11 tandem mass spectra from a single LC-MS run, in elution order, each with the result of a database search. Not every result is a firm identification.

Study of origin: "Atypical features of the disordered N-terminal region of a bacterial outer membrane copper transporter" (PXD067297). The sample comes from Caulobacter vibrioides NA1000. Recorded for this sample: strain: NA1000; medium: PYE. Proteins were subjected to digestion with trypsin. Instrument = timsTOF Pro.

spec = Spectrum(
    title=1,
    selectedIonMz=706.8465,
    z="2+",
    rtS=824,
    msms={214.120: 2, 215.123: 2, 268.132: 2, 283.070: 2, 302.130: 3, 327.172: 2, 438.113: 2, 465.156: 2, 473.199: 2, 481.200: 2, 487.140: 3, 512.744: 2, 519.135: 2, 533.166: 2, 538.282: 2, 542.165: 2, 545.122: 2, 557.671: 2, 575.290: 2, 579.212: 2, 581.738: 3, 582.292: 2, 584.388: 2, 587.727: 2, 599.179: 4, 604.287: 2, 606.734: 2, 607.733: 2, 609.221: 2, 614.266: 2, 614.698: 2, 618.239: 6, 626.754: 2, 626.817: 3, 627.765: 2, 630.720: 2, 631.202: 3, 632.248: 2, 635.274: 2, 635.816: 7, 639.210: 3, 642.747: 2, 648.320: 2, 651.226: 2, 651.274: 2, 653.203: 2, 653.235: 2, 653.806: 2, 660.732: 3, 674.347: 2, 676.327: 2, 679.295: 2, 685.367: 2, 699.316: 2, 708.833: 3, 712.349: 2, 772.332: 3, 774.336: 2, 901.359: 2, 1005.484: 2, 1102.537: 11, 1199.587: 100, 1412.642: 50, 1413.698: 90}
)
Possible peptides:
#1 AAAPPASAQDAEVSK - 0.40
Ions assigned: b3 at 214.120, y13-H2O(2+) at 626.817, y13(2+) at 635.816, y6 at 648.320, y10 at 1005.484, y11 at 1102.537, y12 at 1199.587

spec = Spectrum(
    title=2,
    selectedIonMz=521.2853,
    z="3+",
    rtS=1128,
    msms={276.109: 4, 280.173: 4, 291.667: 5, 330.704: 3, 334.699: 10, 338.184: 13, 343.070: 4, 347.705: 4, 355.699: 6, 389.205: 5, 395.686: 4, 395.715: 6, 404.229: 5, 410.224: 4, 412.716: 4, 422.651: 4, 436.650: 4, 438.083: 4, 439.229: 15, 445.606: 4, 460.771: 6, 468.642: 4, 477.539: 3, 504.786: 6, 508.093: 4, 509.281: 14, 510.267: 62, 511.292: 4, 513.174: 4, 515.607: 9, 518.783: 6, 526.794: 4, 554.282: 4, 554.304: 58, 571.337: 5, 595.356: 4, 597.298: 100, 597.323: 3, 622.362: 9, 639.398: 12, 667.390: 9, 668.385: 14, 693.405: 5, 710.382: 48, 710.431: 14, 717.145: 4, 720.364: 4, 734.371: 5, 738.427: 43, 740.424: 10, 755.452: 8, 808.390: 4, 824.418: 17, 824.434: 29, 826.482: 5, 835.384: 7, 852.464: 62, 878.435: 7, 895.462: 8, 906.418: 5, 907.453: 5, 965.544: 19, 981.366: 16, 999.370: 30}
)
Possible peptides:
#1 RPK[Carbamidomethyl]DLANLSATYR - 0.70
Ions assigned: y2 at 338.184, y6(2+) at 355.699, y7(2+) at 412.716, y3 at 439.229, y9(2+) at 504.786, y4 at 510.267, parent-NH3(3+) at 515.607, b9(2+) at 526.794, b4 at 554.304, y5 at 597.298, b5 at 667.390, y6 at 710.382, a6 at 710.431, b6 at 738.427, y7 at 824.418, b7 at 852.464, y8-NH3 at 878.435, y8 at 895.462, b8 at 965.544

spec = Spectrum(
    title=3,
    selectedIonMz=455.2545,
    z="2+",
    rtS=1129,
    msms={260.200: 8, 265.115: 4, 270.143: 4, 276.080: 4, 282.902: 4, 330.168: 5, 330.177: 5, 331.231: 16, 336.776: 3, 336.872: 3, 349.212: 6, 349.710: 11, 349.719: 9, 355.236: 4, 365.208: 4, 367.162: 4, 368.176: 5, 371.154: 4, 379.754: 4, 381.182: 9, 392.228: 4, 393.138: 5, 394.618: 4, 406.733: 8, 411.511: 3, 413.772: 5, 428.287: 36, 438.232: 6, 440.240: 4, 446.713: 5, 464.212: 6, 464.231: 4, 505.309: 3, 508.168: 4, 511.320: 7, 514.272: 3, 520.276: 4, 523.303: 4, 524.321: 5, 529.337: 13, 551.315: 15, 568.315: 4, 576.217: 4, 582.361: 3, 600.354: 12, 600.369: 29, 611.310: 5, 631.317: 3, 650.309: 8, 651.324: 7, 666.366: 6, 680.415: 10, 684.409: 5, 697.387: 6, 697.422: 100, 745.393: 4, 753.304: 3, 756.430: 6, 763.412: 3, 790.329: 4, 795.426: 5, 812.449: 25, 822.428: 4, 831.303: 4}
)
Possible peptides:
#1 PDPATPALK - 0.99
Formula: C41H68N10O13; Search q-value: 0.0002; Species: Caulobacter vibrioides
Ions assigned: y2 at 260.200, internal-PAT at 270.143, y3 at 331.231, y7(2+) at 349.212, b4 at 381.182, y8(2+) at 406.733, y4 at 428.287, internal-PATPA at 438.232, b5-H2O at 464.212, y5-H2O at 511.320, y5 at 529.337, internal-PATPAL at 551.315, y6-H2O at 582.361, y6 at 600.369, b7 at 650.309, y7 at 697.422, b8-H2O at 745.393, b8 at 763.412, y8-NH3 at 795.426, y8 at 812.449

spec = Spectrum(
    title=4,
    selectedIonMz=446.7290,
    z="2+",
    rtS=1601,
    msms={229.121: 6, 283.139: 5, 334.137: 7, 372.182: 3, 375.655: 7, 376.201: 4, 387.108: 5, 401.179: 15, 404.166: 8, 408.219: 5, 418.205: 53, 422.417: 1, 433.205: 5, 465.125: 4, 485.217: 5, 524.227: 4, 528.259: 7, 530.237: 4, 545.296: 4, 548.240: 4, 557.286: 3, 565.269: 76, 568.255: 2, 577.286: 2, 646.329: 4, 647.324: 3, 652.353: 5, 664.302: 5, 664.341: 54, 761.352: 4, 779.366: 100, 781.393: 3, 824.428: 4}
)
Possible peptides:
#1 IDVFGEGR - 0.99
Formula: C39H61N11O13; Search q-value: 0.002; Species: Caulobacter vibrioides
Ions assigned: b2 at 229.121, y5(2+) at 283.139, internal-FGE at 334.137, y4-NH3 at 401.179, y4 at 418.205, internal-VFGE at 433.205, y5-NH3 at 548.240, y5 at 565.269, y6-H2O at 646.329, y6-NH3 at 647.324, y6 at 664.341, y7-H2O at 761.352, y7 at 779.366

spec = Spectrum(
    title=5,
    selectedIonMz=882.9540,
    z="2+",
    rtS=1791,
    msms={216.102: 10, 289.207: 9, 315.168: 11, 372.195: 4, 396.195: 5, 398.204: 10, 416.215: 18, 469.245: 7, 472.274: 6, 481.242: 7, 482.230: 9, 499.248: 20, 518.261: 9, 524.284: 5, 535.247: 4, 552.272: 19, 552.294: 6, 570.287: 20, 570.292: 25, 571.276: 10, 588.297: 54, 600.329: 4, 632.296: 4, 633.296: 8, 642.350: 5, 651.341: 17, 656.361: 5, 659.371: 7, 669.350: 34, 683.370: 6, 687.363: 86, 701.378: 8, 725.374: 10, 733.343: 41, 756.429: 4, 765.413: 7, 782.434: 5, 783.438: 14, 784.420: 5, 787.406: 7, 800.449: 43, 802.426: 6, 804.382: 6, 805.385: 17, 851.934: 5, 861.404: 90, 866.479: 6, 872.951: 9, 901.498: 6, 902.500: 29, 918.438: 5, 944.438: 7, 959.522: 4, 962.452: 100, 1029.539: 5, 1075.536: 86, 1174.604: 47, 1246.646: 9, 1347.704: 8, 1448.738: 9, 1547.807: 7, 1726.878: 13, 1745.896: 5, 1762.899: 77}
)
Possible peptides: no peptide assigned

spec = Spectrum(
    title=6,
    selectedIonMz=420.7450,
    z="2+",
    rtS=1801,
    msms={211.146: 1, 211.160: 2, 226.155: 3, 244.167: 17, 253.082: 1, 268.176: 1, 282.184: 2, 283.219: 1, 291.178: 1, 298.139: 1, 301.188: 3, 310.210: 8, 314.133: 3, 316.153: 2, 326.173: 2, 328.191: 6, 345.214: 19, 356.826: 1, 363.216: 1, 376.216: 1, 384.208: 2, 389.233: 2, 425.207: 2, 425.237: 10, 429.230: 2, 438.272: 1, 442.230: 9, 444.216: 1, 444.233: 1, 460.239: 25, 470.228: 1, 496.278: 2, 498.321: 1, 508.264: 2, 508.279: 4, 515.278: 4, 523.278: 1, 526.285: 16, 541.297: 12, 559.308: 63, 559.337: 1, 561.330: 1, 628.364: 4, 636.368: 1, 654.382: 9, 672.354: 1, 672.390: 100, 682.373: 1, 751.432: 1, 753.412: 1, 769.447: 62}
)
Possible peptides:
#1 APLVDTPK - 0.99
Formula: C38H65N9O12; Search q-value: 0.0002; Species: Caulobacter vibrioides
Ions assigned: internal-PL at 211.146, y2-H2O at 226.155, y2 at 244.167, b3 at 282.184, internal-VDT-H2O at 298.139, internal-DTP at 314.133, internal-VDT at 316.153, y3-NH3 at 328.191, y3 at 345.214, y7-H2O(2+) at 376.216, internal-PLVD at 425.237, y4-H2O at 442.230, y4 at 460.239, b5 at 496.278, internal-PLVDT at 526.285, y5-H2O at 541.297, y5 at 559.308, y6-H2O at 654.382, y6 at 672.390, y7-H2O at 751.432, y7 at 769.447

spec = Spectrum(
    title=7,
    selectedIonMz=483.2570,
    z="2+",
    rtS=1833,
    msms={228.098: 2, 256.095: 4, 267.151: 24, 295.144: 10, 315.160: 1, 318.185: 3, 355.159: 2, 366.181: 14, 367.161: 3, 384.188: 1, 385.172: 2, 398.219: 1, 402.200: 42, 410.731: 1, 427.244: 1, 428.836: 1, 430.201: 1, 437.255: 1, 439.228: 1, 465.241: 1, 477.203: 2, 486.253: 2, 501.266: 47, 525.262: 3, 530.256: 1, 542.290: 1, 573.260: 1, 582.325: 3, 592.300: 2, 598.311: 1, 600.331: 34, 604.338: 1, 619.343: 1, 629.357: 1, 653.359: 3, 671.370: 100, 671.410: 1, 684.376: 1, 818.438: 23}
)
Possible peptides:
#1 FFAVVDT[Dehydrated]GK - 0.45
#2 FFAVVD[Dehydrated]TGK - 0.45
Species: Caulobacter vibrioides
Ions assigned, taking the likeliest candidate: internal-DT[Dehydrated]G at 256.095, a2 at 267.151, b2 at 295.144, internal-VDT[Dehydrated]G at 355.159, b3 at 366.181, y4-H2O at 384.188, y4-NH3 at 385.172, y4 at 402.200, y5 at 501.266, y6-H2O at 582.325, y6 at 600.331, y7-H2O at 653.359, y7 at 671.370, y8 at 818.438

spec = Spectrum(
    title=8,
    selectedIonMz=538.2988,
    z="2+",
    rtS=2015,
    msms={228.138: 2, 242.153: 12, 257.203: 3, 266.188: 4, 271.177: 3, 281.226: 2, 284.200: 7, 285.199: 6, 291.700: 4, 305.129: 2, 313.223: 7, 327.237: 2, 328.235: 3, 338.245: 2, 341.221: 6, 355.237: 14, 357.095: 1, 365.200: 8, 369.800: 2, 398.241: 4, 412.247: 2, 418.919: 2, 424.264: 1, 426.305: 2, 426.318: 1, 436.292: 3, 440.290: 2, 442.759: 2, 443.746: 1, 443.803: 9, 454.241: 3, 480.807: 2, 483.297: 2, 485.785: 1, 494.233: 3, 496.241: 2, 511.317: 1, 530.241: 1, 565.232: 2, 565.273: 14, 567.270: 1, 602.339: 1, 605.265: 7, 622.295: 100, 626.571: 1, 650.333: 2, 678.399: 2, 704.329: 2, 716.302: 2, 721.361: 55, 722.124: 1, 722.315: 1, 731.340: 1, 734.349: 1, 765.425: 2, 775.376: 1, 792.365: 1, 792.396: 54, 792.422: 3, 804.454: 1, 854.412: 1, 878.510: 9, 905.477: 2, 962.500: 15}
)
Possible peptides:
#1 IGLAVGAEW[Trp->Kynurenin]R - 0.90
Formula: C48H78N14O14; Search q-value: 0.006; Species: Caulobacter vibrioides
Ions assigned: b3-H2O at 266.188, b3 at 284.200, a4 at 327.237, b4 at 355.237, y2 at 365.200, b5-H2O at 436.292, y3 at 494.233, b6 at 511.317, y4 at 565.273, y5-NH3 at 605.265, y5 at 622.295, y6-NH3 at 704.329, y6 at 721.361, y7-NH3 at 775.376, y7 at 792.396, y8 at 905.477, y9 at 962.500

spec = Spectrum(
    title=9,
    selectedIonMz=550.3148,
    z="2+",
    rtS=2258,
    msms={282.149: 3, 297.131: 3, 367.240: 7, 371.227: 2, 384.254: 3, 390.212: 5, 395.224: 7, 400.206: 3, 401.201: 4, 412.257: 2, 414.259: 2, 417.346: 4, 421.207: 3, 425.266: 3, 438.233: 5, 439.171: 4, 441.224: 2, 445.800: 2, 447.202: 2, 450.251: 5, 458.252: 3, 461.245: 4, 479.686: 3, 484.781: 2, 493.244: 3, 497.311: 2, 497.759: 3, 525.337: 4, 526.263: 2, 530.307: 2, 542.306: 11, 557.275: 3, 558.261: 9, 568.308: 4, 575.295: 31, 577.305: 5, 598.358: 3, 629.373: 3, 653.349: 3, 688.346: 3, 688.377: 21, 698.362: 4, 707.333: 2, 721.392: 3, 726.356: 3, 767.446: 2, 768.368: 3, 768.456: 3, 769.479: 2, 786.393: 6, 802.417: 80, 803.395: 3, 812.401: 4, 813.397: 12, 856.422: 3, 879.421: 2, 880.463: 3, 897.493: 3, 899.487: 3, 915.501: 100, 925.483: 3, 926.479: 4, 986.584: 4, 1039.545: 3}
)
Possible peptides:
#1 AILNLNAGWK - 0.99
Formula: C51H82N14O13; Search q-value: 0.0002; Species: Caulobacter vibrioides
Ions assigned: y3 at 390.212, b4-NH3 at 395.224, b4 at 412.257, y8(2+) at 458.252, y4 at 461.245, b5 at 525.337, y5-NH3 at 558.261, y5 at 575.295, y6 at 688.377, b8 at 767.446, y7 at 802.417, y8 at 915.501

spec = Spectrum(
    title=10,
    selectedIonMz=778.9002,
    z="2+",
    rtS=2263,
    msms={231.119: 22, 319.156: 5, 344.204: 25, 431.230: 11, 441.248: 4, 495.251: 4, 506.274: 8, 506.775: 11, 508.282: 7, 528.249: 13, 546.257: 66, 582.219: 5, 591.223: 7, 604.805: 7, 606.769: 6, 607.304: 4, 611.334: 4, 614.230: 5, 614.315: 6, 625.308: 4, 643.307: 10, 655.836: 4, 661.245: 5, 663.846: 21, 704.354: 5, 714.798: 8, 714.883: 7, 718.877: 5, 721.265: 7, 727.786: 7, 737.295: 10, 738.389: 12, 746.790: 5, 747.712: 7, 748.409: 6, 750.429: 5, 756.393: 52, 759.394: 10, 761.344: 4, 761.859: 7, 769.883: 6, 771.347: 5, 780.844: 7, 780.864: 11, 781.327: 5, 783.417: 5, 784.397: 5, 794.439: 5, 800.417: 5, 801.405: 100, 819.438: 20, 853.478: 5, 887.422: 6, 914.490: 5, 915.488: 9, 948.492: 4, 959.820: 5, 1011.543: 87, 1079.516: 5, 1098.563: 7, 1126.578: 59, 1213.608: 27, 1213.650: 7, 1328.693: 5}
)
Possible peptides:
#1 MVLSDPLPGETQ[Deamidated]IR - 0.90
Formula: C67H113N17O23S; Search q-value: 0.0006; Species: Caulobacter vibrioides
Ions assigned: b4 at 431.230, y9(2+) at 506.274, b5-H2O at 528.249, b5 at 546.257, y11(2+) at 607.304, b6 at 643.307, y12(2+) at 663.846, y6 at 704.354, b7-H2O at 738.389, b7 at 756.393, y7 at 801.405, y8 at 914.490, y9 at 1011.543, y10 at 1126.578, y11 at 1213.608

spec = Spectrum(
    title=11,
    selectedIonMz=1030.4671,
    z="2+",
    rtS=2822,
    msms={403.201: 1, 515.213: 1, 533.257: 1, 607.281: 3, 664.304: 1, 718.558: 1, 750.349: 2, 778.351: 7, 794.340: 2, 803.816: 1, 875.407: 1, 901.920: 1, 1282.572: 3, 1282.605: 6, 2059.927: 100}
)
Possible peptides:
#1 PYAAFGGNPPFFFDQNDR - 0.90
Formula: C97H126N24O27; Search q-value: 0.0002; Species: Caulobacter vibrioides
Ions assigned: b4 at 403.201, y4-NH3 at 515.213, b6 at 607.281, b7 at 664.304, a8 at 750.349, b8 at 778.351, y6 at 794.340, b9 at 875.407, y10 at 1282.572, parent at 2059.927